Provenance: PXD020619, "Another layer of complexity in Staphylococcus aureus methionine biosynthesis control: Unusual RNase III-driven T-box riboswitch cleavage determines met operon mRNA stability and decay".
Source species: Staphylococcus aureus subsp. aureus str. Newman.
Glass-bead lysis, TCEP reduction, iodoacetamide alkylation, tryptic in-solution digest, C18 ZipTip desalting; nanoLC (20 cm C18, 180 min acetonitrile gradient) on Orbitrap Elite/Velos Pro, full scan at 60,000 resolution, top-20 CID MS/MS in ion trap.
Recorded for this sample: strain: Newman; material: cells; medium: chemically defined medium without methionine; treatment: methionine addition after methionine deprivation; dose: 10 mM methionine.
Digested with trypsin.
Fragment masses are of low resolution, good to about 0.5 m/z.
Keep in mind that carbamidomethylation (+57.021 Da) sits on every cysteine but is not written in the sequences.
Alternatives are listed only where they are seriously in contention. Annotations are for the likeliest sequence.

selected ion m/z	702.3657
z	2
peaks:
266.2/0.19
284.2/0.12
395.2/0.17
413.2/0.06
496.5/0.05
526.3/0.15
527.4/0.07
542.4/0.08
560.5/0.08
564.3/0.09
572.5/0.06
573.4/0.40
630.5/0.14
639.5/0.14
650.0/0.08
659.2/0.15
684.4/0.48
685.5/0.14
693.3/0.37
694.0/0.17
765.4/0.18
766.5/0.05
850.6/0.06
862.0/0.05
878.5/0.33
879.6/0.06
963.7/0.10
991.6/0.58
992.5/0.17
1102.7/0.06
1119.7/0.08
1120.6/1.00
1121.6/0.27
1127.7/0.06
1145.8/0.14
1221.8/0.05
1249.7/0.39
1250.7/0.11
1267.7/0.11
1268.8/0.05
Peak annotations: y2 (284.2), y3 (413.2), y4 (526.3), y5 (639.5), y9 (1145.8), y9++ (573.4), y10++ (630.5), y11++ (659.2), b7 (765.4), b8 (878.5), b9 (991.6), b9++ (496.5), b10 (1120.6), b11 (1249.7), y2-H2O (266.2), y3-H2O (395.2), y9-H2O (1127.7), y11-H2O++ (650.0), b10-H2O (1102.7), a8 (850.6), a9 (963.7), a11 (1221.8), precursor-H2O++ (693.3), b7 isotope (766.5), b8 isotope (879.6), b9 isotope (992.5), b10 isotope (1121.6), b11 isotope (1250.7)
Assignment: SGNPNR(+10)ELLEEK(+8)
Posterior probability: 99%
Molecular formula: C45[13C]12H96N12[15N]6O22 | Monoisotopic mass: 1402.7171 Da | Explained intensity: 79% | Cleavages seen: 8 of 11 | Neutral mass: 1402.717 Da | Residues whose order the peaks leave open: P4-E7